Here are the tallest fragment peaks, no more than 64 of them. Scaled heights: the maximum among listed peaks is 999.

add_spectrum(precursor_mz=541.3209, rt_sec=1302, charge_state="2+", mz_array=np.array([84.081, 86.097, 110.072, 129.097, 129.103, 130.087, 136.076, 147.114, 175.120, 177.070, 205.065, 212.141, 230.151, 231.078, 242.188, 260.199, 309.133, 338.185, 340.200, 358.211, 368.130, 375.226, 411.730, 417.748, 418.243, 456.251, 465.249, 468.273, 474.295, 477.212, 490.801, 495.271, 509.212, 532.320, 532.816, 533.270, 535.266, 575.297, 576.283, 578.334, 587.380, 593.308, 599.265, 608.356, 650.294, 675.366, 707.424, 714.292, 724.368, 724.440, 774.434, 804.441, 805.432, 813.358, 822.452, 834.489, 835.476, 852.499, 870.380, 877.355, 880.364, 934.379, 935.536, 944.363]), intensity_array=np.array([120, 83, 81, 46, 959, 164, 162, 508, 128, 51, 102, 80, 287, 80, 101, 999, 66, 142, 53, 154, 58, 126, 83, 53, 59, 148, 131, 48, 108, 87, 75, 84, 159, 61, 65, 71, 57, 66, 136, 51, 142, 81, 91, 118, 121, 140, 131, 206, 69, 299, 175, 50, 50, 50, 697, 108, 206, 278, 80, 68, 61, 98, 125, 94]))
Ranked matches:
1) TKQHLVDIK: secure, 99%
Modified residues: none
Chemical formula: C48H84N14O14
Calculated monoisotopic mass: 1080.6291 Da
Mass error: -1.8 ppm
Matched intensity: 69%
Cleavages seen: 8 of 8
Precursor neutral mass: 1080.627 Da
Fragment matches: 84.08 immonium K-17, 86.10 immonium L/I, 110.07 immonium H, 129.10 y1-18, 130.09 y1-17, 147.11 y1, 212.14 b2-18, 230.15 b2, 242.19 y2-18, 260.20 y2, 340.20 b3-18, 358.21 b3, 375.23 y3, 411.73 b7^2, 417.75 y7-18^2, 418.24 y7-17^2, 465.25 internal HLVD, 468.27 b8^2, 474.30 y4, 490.80 y8^2, 495.27 b4, 532.32 precursor-18^2, 532.82 precursor-17^2, 587.38 y5, 608.36 b5, 707.42 b6, 724.44 y6, 804.44 b7-18, 805.43 b7-17, 822.45 b7, 834.49 y7-18, 835.48 y7-17, 852.50 y7, 935.54 b8
Another precursor seems to contribute: M[Oxidation]GYDNM[Oxidation]YR, 2+, precursor 541.21. Ions: 175.12 y1, 205.07 b2, 338.19 y2, 368.13 b3, 599.27 y4, 714.29 y5, 877.36 y6, 934.38 y7

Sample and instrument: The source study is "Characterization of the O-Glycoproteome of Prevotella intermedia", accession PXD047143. The sample derives from Prevotella intermedia ATCC 25611 = DSM 20706. Sample details: strain: ATCC 25611. Proteolysis: trypsin. Instrument for these spectra: Orbitrap Fusion Lumos.